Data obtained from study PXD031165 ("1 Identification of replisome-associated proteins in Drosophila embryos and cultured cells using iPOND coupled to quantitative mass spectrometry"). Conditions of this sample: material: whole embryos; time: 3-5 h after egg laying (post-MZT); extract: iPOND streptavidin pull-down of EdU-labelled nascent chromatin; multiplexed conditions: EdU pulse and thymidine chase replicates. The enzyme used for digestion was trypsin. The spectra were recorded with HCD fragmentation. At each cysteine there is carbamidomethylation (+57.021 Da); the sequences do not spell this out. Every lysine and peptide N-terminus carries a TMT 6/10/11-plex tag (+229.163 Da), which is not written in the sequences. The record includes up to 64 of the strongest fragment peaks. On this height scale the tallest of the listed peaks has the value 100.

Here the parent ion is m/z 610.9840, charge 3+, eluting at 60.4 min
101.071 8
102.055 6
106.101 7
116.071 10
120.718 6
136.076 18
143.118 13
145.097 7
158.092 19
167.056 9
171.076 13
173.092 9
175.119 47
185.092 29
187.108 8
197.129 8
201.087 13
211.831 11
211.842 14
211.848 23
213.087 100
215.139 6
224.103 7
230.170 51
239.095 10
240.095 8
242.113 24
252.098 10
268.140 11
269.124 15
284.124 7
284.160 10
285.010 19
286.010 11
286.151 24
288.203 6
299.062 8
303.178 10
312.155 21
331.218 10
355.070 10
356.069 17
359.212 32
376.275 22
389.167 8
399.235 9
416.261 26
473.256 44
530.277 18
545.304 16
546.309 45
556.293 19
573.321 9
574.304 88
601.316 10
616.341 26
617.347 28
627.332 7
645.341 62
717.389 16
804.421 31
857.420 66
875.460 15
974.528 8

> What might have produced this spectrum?
#1 ENTAPDVASTAEIQR - near certain

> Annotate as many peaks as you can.
101.071 imm Q, 102.055 imm E, 145.097 int TA-CO, 158.092 y1-NH3, 173.092 int TA, 175.119 y1, 185.092 int PD-CO, 201.087 int AE, 213.087 int PD, 230.170 tag ion, 284.124 int APD, 286.151 y2-NH3, 303.178 y2, 312.155 int PDV, 331.218 a1, 359.212 b1, 389.167 int STAE, 399.235 y3-NH3, 416.261 y3, 473.256 b2, 545.304 y4, 546.309 a3, 556.293 b3-H2O, 574.304 b3, 616.341 y5, 617.347 a4, 627.332 b4-H2O, 645.341 b4, 717.389 y6, 804.421 y7, 857.420 b6, 875.460 y8, 974.528 y9

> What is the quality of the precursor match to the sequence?
Referenced to the computed m/z of 610.9847, the error is -1.1 ppm.

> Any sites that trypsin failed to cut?
Zero.